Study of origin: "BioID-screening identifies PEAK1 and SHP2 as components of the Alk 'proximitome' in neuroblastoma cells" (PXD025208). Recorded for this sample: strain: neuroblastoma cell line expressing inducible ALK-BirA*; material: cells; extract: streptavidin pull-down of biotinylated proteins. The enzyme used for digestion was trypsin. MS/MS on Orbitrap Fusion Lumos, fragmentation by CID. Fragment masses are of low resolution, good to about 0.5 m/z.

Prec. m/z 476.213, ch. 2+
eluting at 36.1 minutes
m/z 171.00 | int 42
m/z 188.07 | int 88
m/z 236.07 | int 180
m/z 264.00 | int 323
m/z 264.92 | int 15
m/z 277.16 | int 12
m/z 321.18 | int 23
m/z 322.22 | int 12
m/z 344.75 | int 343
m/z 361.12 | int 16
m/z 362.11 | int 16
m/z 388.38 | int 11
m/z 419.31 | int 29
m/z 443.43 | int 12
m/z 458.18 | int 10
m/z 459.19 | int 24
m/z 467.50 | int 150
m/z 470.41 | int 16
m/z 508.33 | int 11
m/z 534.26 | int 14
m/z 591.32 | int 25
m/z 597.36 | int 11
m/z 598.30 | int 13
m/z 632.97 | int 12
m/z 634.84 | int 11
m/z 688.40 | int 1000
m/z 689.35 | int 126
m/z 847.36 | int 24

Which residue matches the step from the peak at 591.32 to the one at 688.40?
The spacing of 97.08 matches proline (P), whose residue mass is 97.05.

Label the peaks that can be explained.
236.07 a_2
264.00 b_2
321.18 y_2-17
344.75 y_6^2
361.12 b_3
467.50 precursor-18^2
591.32 y_5
688.40 y_6
689.35 y_6 isotope

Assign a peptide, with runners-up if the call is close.
NC[+45.9877]PGPVYR
Assignment confidence: confident